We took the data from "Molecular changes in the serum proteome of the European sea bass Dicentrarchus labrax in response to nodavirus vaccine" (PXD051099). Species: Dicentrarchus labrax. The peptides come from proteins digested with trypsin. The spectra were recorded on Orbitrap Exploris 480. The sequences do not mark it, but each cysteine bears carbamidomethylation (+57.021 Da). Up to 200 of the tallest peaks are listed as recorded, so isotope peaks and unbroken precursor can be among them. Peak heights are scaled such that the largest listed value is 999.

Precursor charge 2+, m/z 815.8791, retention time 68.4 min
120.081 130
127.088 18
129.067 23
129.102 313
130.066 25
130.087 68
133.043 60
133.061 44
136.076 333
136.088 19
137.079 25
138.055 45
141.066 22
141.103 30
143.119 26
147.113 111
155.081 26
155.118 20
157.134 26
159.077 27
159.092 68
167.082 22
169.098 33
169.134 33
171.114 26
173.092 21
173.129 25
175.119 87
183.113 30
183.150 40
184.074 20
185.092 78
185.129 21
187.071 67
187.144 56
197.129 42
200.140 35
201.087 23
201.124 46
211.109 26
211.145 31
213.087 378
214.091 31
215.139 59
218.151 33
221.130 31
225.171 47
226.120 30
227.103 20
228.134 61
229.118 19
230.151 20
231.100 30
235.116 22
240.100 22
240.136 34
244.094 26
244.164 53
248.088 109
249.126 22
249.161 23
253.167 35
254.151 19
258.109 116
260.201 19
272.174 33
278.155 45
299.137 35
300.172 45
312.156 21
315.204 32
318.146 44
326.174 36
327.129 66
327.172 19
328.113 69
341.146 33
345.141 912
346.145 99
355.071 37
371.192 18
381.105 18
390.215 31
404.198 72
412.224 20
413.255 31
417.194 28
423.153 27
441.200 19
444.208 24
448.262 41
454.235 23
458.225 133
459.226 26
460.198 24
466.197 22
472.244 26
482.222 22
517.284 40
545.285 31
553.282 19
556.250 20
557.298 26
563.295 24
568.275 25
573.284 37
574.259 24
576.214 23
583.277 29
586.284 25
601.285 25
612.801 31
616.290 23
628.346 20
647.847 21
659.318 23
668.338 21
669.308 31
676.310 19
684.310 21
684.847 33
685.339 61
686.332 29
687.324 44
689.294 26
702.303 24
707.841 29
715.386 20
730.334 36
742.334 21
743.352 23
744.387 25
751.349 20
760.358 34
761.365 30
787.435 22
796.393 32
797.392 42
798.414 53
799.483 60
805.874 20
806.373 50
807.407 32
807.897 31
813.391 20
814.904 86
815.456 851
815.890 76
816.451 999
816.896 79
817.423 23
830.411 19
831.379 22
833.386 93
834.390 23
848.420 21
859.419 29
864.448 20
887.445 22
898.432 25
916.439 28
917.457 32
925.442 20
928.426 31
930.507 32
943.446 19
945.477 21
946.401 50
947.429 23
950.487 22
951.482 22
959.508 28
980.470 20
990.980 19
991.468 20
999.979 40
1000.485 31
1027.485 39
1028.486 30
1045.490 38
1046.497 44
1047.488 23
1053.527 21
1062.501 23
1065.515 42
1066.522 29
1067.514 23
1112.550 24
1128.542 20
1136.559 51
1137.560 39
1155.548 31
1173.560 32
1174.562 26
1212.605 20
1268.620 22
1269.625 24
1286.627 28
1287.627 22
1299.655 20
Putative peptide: GEALTEETDVQLPDN, secure
Elemental formula: C67H107N17O30; Theoretical neutral mass: 1629.7370 Da; Precursor error: +4.1 ppm; Bond coverage: 13 of 14; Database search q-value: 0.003
Labelled peaks:
133.061  y1
159.077  a2
187.071  b2
240.100  b3-H2O
248.088  y2
258.109  b3
326.174  int LPD
327.129  y3-H2O
328.113  y3-NH3
345.141  y3
346.145  y3 M+1
371.192  b4
441.200  y4-NH3
444.208  int TDVQ
454.235  b5-H2O
458.225  y4
459.226  y4 M+1
472.244  b5
568.275  y5-H2O
583.277  b6-H2O
586.284  y5
601.285  b6
730.334  b7
831.379  b8
946.401  b9
1268.620  b12-H2O
1269.625  b12-H2O M+1
1286.627  b12
1287.627  b12 M+1